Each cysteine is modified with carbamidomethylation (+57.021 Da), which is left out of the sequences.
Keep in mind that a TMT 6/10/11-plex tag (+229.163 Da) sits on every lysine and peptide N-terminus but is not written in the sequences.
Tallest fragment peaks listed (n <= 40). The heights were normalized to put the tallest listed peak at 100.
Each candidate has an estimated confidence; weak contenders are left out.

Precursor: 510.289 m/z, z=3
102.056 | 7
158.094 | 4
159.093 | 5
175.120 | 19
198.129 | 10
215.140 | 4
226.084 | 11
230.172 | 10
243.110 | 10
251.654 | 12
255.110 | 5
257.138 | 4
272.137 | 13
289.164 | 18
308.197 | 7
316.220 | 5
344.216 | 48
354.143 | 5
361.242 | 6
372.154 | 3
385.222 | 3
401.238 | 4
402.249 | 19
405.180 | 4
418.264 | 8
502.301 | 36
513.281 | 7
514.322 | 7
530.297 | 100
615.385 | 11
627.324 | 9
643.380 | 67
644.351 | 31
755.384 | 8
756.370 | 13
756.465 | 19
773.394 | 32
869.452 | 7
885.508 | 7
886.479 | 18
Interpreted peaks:
mz,ion
175.120,y1
289.164,y2
402.249,y3
644.351,y5
773.394,y6
886.479,y7
344.216,b1
530.297,b2
643.380,b3
756.465,b4
885.508,b5
158.094,y1-NH3
272.137,y2-NH3
385.222,y3-NH3
513.281,y4-NH3
627.324,y5-NH3
755.384,y6-H2O
756.370,y6-NH3
869.452,y7-NH3
316.220,a1
502.301,a2
615.385,a3
243.110,internal-NQ
354.143,internal-ENQ-H2O
372.154,internal-ENQ
102.056,imm E
159.093,imm W
230.172,cleaved tag
Sequence: NWLLENQINR 0.99
Modifications: only the fixed ones | Monoisotopic mass: 1527.8361 Da | Matched intensity: 87% | Bond coverage: 8 of 9 | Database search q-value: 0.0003 | Protein: Ketol-acid reductoisomerase (NADP(+)) (ilvC, B8FU98) | Observed mass: 1527.845 Da | Order not fixed by the main ion series: N6-Q7

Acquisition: Sample: Desulfitobacterium hafniense DCB-2. Protease for the digest: trypsin. Note that the data were acquired on Orbitrap Fusion Lumos with HCD fragmentation.